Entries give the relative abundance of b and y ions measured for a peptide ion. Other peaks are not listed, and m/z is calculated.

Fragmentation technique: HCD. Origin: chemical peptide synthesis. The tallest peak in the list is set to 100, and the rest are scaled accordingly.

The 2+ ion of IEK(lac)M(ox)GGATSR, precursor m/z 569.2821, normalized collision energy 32
175.119;30% [y1]
243.134;24% [b2]
348.161;9% [y7++]
363.199;11% [y3]
434.236;18% [y4]
443.250;11% [b3]
448.219;64% [y8++]
491.257;6% [y5]
512.740;11% [y9++]
548.279;100% [y6]
590.285;2% [b4]
695.314;49% [y7]
704.328;2% [b6]
895.430;39% [y8]
963.445;2% [b9]
1024.473;4% [y9]

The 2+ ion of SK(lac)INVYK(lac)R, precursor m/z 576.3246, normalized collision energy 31
175.119;22% [y1]
258.145;1% [b4++]
288.155;86% [b2]
375.235;12% [y2]
401.239;16% [b3]
515.282;4% [b4]
532.809;3% [y7++]
538.298;21% [y3]
614.351;4% [b5]
637.367;23% [y4]
751.410;74% [y5]
777.414;2% [b6]
864.494;100% [y6]
977.530;1% [b7]

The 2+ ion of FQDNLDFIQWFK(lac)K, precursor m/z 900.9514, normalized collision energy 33
147.113;68% [y1]
276.134;62% [b2]
347.229;100% [y2]
391.161;27% [b3]
494.297;54% [y3]
505.204;11% [b4]
618.288;16% [b5]
680.377;76% [y4]
808.435;42% [y5]
921.519;39% [y6]
1068.588;35% [y7]
1183.615;64% [y8]
1296.699;24% [y9]
1410.742;19% [y10]
1525.769;41% [y11]

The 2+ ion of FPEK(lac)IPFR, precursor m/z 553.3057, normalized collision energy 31
175.119;36% [y1]
245.128;12% [b2]
322.187;7% [y2]
374.171;9% [b3]
419.240;62% [y3]
431.245;5% [y6++]
479.771;100% [y7++]
532.324;31% [y4]
574.287;8% [b4]
687.371;3% [b5]
732.440;31% [y5]
861.483;56% [y6]
958.536;22% [y7]

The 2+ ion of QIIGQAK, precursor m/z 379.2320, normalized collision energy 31
147.113;17% [y1]
218.150;24% [y2]
242.150;9% [b2]
258.661;14% [y5++]
315.203;1% [y6++]
346.208;4% [y3]
403.230;100% [y4]
412.255;1% [b4]
516.314;86% [y5]
611.351;2% [b6]
629.398;5% [y6]

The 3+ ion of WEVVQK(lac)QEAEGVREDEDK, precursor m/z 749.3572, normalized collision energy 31
147.113;20% [y1]
262.140;18% [y2]
316.129;100% [b2]
391.182;11% [y3]
396.180;2% [y6++]
415.198;31% [b3]
421.724;1% [b6++]
445.714;1% [y7++]
474.225;8% [y8++]
485.753;1% [b7++]
506.209;6% [y4]
514.266;5% [b4]
538.746;2% [y9++]
550.275;1% [b8++]
574.265;3% [y10++]
638.786;8% [y11++]
642.325;1% [b5]
650.314;1% [b10++]
702.815;6% [y12++]
728.359;1% [b12++]
791.353;9% [y6]
802.874;34% [y13++]
842.441;2% [b6]
866.903;22% [y14++]
870.931;2% [b14++]
890.421;1% [y7]
916.437;46% [y15++]
947.443;19% [y8]
965.971;53% [y16++]
970.499;1% [b7]
1030.493;27% [y17++]
1050.479;1% [b17++]
1076.485;4% [y9]
1147.523;9% [y10]
1276.565;11% [y11]
1404.624;5% [y12]
1604.740;3% [y13]
1732.798;1% [y14]

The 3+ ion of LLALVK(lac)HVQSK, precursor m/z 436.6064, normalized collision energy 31
147.113;54% [y1]
227.175;39% [b2]
231.140;1% [y4++]
234.145;26% [y2]
298.213;18% [b3]
362.203;12% [y3]
399.727;28% [y6++]
411.297;1% [b4]
449.261;36% [y7++]
461.272;19% [y4]
505.803;29% [y8++]
541.322;100% [y9++]
597.864;26% [y10++]
598.331;51% [y5]
798.447;47% [y6]
897.515;27% [y7]
1010.599;8% [y8]
1081.636;1% [y9]

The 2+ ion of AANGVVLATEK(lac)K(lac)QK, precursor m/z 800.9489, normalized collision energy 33
143.081;13% [b2]
147.113;15% [y1]
275.171;6% [y2]
413.214;2% [b5]
475.287;32% [y3]
663.867;60% [b12++]
675.404;29% [y4]
696.404;2% [b8]
797.452;2% [b9]
804.446;18% [y5]
905.494;60% [y6]
976.531;99% [y7]
1089.615;100% [y8]
1188.683;85% [y9]
1287.752;12% [y10]
1326.726;4% [b12]
1344.773;4% [y11]

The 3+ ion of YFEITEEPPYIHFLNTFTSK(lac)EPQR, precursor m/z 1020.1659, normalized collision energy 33
175.119;19% [y1]
311.139;42% [b2]
400.230;14% [y3]
440.182;36% [b3]
529.273;5% [y4]
816.421;6% [y6]
838.923;12% [y13++]
917.469;14% [y7]
1025.523;15% [y16++]
1064.537;10% [y8]
1074.050;100% [y17++]
1165.585;12% [y9]
1203.092;7% [y19++]
1253.616;17% [y20++]
1279.628;21% [y10]
1310.158;5% [y21++]
1392.712;21% [y11]
1539.780;24% [y12]
1676.839;23% [y13]

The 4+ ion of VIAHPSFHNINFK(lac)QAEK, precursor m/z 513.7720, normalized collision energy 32
147.113;100% [y1]
211.132;11% [b4++]
213.160;18% [b2]
276.155;32% [y2]
284.197;4% [b3]
297.161;3% [b8+++]
303.174;2% [b6++]
335.175;9% [b9+++]
347.193;44% [y3]
411.721;6% [y6++]
421.256;48% [b4]
445.238;16% [b8++]
475.251;51% [y4]
483.249;93% [y11+++]
502.259;54% [b9++]
512.260;3% [y12+++]
518.309;2% [b5]
544.611;3% [y13+++]
558.801;10% [b10++]
582.306;13% [y9++]
590.297;17% [y14+++]
615.823;38% [b11++]
650.836;17% [y10++]
651.671;9% [y16+++]
675.367;40% [y5]
689.357;44% [b12++]
724.370;19% [y11++]
752.409;2% [b7]
816.412;46% [y13++]
822.436;22% [y6]
853.444;4% [b14++]
920.460;11% [y15++]
936.479;35% [y7]
1049.563;9% [y8]
1116.595;1% [b10]
1163.605;13% [y9]
1377.706;3% [b12]

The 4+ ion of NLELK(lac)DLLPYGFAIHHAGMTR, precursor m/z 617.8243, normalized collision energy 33
175.119;22% [y1]
228.134;23% [b2]
336.666;16% [y6++]
357.177;15% [b3]
393.206;4% [b6++]
405.195;10% [y7++]
461.737;4% [y8++]
464.229;13% [y4]
470.261;11% [b4]
486.575;30% [y13+++]
497.256;5% [y9++]
535.266;32% [y5]
570.790;10% [y10++]
599.301;54% [y11++]
600.307;14% [y16+++]
670.377;6% [b5]
672.325;48% [y6]
680.833;39% [y12++]
729.359;100% [y13++]
785.404;33% [b6]
785.416;33% [y20+++]
785.901;5% [y14++]
809.384;52% [y7]
898.488;17% [b7]
922.468;18% [y8]
993.505;13% [y9]
1197.595;13% [y11]
1360.658;4% [y12]